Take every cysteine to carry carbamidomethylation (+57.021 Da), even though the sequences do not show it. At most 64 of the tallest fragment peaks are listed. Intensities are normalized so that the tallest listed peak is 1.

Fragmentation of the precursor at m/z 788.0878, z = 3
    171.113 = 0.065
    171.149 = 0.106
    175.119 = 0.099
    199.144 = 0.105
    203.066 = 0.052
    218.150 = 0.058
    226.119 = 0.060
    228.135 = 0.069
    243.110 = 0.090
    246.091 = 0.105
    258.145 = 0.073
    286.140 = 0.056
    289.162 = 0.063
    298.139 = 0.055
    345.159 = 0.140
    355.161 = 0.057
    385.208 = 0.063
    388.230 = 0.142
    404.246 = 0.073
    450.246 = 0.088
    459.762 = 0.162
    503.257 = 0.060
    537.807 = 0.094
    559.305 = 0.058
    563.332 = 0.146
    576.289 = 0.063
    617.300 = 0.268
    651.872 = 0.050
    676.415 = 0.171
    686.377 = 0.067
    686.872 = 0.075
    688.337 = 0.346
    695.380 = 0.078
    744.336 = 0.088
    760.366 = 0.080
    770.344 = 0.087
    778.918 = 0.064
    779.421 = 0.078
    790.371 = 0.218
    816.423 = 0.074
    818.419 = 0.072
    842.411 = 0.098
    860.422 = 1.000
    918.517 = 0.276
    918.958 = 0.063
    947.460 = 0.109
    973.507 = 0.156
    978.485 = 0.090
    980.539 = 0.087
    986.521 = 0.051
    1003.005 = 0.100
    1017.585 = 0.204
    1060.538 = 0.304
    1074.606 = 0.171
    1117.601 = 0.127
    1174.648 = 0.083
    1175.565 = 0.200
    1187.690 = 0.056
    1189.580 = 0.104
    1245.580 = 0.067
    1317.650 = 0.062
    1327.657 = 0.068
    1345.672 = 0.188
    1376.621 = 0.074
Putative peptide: LAHQLLNQVGLDSLATANDVNR - high
Monoisotopic mass: 2361.2401 Da
From protein: Sulfite reductase [NADPH] hemoprotein beta-component (cysI, Q7N8L5)
Location: 132-153
Organism: Photorhabdus laumondii
Precursor neutral mass: 2361.242 Da
Order not fixed by the main ion series: L1-Q4, N7-Q8, A15-T16
Marked peaks:
    171.113 = 0.065 (internal-GL)
    171.149 = 0.106 (?)
    175.119 = 0.099 (y1)
    199.144 = 0.105 (?)
    203.066 = 0.052 (internal-DS)
    218.150 = 0.058 (?)
    226.119 = 0.060 (?)
    228.135 = 0.069 (internal-LN)
    243.110 = 0.090 (internal-NQ)
    246.091 = 0.105 (?)
    258.145 = 0.073 (?)
    286.140 = 0.056 (internal-GLD)
    289.162 = 0.063 (y2)
    298.139 = 0.055 (?)
    345.159 = 0.140 (?)
    355.161 = 0.057 (?)
    385.208 = 0.063 (internal-VGLD)
    388.230 = 0.142 (y3)
    404.246 = 0.073 (?)
    450.246 = 0.088 (b4)
    459.762 = 0.162 (b8²⁺)
    503.257 = 0.060 (y4)
    537.807 = 0.094 (b10²⁺)
    559.305 = 0.058 (?)
    563.332 = 0.146 (b5)
    576.289 = 0.063 (?)
    617.300 = 0.268 (y5)
    651.872 = 0.050 (?)
    676.415 = 0.171 (b6)
    686.377 = 0.067 (b13-H2O²⁺)
    686.872 = 0.075 (b13-NH3²⁺)
    688.337 = 0.346 (y6)
    695.380 = 0.078 (b13²⁺)
    744.336 = 0.088 (?)
    760.366 = 0.080 (?)
    770.344 = 0.087 (?)
    778.918 = 0.064 (?)
    779.421 = 0.078 (?)
    790.371 = 0.218 (?)
    816.423 = 0.074 (?)
    818.419 = 0.072 (?)
    842.411 = 0.098 (y8-H2O)
    860.422 = 1.000 (y8)
    918.517 = 0.276 (b8)
    918.958 = 0.063 (?)
    947.460 = 0.109 (?)
    973.507 = 0.156 (y9)
    978.485 = 0.090 (?)
    980.539 = 0.087 (?)
    986.521 = 0.051 (?)
    1003.005 = 0.100 (?)
    1017.585 = 0.204 (b9)
    1060.538 = 0.304 (y10)
    1074.606 = 0.171 (b10)
    1117.601 = 0.127 (?)
    1174.648 = 0.083 (?)
    1175.565 = 0.200 (y11)
    1187.690 = 0.056 (b11)
    1189.580 = 0.104 (?)
    1245.580 = 0.067 (?)
    1317.650 = 0.062 (?)
    1327.657 = 0.068 (y13-H2O)
    1345.672 = 0.188 (y13)
    1376.621 = 0.074 (?)

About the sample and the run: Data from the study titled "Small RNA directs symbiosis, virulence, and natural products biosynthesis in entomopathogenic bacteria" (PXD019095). Derived from Photorhabdus laumondii. The enzyme used for digestion was trypsin. Spectra were acquired on Q Exactive.